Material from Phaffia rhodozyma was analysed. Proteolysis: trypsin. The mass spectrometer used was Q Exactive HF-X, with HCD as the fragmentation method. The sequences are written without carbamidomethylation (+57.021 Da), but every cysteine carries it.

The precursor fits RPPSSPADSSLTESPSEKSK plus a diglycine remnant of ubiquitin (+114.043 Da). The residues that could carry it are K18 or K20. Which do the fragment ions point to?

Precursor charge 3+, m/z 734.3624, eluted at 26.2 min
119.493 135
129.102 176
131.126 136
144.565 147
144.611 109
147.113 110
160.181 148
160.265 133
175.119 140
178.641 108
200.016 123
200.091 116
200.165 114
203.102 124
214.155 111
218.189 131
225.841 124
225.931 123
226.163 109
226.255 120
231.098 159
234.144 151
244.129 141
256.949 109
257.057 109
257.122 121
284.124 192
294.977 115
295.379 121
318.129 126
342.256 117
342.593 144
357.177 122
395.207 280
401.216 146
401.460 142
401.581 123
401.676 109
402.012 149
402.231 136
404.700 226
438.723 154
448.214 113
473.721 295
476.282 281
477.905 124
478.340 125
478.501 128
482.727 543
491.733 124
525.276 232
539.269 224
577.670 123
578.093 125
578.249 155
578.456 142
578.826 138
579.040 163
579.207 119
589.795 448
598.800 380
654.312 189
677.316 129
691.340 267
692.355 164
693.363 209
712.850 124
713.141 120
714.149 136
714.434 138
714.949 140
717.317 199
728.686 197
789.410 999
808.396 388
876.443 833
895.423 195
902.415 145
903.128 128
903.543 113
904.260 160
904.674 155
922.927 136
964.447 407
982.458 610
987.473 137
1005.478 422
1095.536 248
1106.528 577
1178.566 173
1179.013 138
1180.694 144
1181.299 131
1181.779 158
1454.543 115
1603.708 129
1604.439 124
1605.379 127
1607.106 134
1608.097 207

K18 is the site: RPPSSPADSSLTESPSEK[GG]SK. Ion(s) y1 at 147.113 and y2 at 234.144: match for K18, no match for K20.

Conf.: confident
Explained peaks: 129.10 [y1-H2O], 147.11 [y1], 203.10 [int TE-CO], 226.16 [a2], 231.10 [int TE], 234.14 [y2], 284.12 [int PAD], 318.13 [int TES], 395.21 [y6++], 404.70 [b8++], 438.72 [y7++], 448.21 [b9++], 476.28 [y3], 482.73 [b10-H2O++], 491.73 [b10++], 525.28 [b5], 539.27 [b11-H2O++], 589.80 [b12-H2O++], 598.80 [b12++], 654.31 [b13-H2O++], 692.36 [y5], 693.36 [b7], 728.69 [precursor-NH3+++], 789.41 [y6], 808.40 [b8], 876.44 [y7], 895.42 [b9], 964.45 [b10-H2O], 982.46 [b10], 987.47 [y8-H2O], 1005.48 [y8], 1095.54 [b11], 1106.53 [y9], 1178.57 [b12-H2O]